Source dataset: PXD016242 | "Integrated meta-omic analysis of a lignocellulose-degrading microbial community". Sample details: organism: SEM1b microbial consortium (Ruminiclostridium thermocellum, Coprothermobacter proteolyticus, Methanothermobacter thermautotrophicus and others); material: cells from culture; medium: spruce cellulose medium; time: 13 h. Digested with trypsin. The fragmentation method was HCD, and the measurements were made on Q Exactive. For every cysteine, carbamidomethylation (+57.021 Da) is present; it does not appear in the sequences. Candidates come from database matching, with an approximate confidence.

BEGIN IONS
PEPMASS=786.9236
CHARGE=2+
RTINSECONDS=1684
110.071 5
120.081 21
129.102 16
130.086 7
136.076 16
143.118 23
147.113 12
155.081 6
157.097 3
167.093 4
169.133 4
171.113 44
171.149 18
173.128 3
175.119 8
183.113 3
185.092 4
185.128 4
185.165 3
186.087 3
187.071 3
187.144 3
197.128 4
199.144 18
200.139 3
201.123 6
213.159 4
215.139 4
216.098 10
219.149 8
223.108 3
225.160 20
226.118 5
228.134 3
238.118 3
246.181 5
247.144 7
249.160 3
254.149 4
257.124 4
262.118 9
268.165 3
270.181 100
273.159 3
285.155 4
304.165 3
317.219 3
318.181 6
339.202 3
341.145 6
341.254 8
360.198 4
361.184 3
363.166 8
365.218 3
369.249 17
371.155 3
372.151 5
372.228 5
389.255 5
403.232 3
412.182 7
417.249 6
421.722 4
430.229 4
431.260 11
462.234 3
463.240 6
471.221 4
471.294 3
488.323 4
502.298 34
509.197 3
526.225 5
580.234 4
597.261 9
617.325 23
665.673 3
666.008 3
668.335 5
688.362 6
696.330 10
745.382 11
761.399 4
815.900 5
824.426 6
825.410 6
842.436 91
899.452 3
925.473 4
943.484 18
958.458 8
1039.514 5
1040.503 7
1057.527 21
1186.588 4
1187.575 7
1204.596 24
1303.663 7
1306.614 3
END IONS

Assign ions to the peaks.
120.081 = immonium F | 129.102 = y(1)-H2O+ | 130.086 = y(1)-NH3+ | 143.118 = a(2)+ | 147.113 = y(1)+ | 155.081 = int(PG) | 171.113 = b(2)+ | 171.149 = int(VV-CO) | 185.165 = int(IV-CO) | 186.087 = int(AN) | 187.071 = int(AN[Deamidated]) | 199.144 = int(VV) | 213.159 = int(IV) | 216.098 = int(NT) | 219.149 = int(VF-CO) | 226.118 = int(PGA) | 246.181 = y(2)+ | 247.144 = int(VF) | 257.124 = int(ANA) | 262.118 = int(FN) | 270.181 = b(3)+ | 285.155 = int(NAV) | 317.219 = y(3)+ | 341.145 = int(PGAN[Deamidated]) | 341.254 = a(4)+ | 361.184 = int(VFN) | 363.166 = int(FNT) | 369.249 = b(4)+ | 372.151 = int(AN[Deamidated]AN) | 412.182 = int(PGAN[Deamidated]A) | 421.722 = y(9)++ | 431.260 = y(4)+ | 462.234 = int(VFNT) | 463.240 = y(10)-H2O++ | 502.298 = y(5)+ | 526.225 = int(PGAN[Deamidated]AN) | 617.325 = y(6)+ | 688.362 = y(7)+ | 745.382 = y(8)+ | 825.410 = y(9)-NH3+ | 842.436 = y(9)+ | 925.473 = y(10)-H2O+ | 943.484 = y(10)+ | 1039.514 = y(11)-H2O+ | 1040.503 = y(11)-NH3+ | 1057.527 = y(11)+ | 1186.588 = y(12)-H2O+ | 1187.575 = y(12)-NH3+ | 1204.596 = y(12)+ | 1303.663 = y(13)+

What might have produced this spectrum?
GIVVFNTPGAN[Deamidated]ANAVK, firm

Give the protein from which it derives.
D-3-phosphoglycerate dehydrogenase (Cthe_3035, A3DJV2, Acetivibrio thermocellus), residues 73 to 88.

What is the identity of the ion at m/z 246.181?
m/z 246.181: y(2)+, the last 2 residues (VK), charge 1+.

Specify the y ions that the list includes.
y1, y2, y3, y4, y5, y6, y7, y8, y9, y10, y11, y12 and y13.